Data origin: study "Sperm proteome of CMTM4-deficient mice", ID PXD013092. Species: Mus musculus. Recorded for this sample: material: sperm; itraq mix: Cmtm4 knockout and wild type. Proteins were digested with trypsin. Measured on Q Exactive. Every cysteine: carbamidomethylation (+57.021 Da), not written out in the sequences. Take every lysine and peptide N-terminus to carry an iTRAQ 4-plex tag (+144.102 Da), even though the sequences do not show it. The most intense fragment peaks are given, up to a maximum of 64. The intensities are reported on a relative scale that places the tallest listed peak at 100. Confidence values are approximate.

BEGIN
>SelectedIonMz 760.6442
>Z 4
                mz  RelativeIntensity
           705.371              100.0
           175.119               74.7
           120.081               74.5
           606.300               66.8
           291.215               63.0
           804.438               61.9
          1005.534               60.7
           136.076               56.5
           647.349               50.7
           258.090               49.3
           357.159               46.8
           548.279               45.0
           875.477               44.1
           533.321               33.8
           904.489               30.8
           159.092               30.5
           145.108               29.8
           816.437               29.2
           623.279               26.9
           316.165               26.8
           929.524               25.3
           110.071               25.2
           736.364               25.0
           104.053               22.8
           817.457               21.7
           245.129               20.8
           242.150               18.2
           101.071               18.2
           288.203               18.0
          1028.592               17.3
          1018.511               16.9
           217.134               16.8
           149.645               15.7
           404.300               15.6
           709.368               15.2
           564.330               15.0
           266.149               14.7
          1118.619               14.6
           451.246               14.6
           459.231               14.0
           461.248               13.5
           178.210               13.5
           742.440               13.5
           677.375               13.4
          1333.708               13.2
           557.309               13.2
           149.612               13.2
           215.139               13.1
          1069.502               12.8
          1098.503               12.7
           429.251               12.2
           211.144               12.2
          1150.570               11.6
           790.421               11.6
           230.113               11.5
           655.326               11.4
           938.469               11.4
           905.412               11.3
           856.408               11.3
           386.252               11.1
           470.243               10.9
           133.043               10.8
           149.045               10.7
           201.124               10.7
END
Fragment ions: 175.12 is y1 +R | 461.25 is y4 +SAQ | 548.28 is y5 +S | 647.35 is y6 +V | 817.46 is y8 +GI | 904.49 is y9 +S | 1005.53 is y10 +T | 1118.62 is y11 +I | 1333.71 is y13 +NT | 459.23 is b3 +QGE | 606.30 is b4 +F | 705.37 is b5 +V | 804.44 is b6 +V | 875.48 is b7 +A | 1150.57 is b10 +MGS | 677.38 is a5 | 215.14 is int(TI) | 217.13 is int(PF-CO) | 242.15 is int(LQ) | 245.13 is int(PF) | 316.17 is int(PFA) | 429.25 is int(PFAL) | 557.31 is int(PFALQ) | 101.07 is Q immonium | 104.05 is M immonium | 120.08 is F immonium | 145.11 is tag ion
Suggested sequence: QGEFVVAMGSPFALQNTITSGIVSSAQR
Assignment confidence: almost certain, 99%
Error: -4.6 ppm
Intensity explained: 54%
Bonds covered: 15 of 27
Protein match: Serine protease HTRA2, mitochondrial (Htra2, Q9JIY5)
Residues: 253-280
Neutral mass: 3038.548 Da
Order taken from the database: Q1-E3, M8-S10, P11-Q15, N16-T17, G21-I22, S25-Q27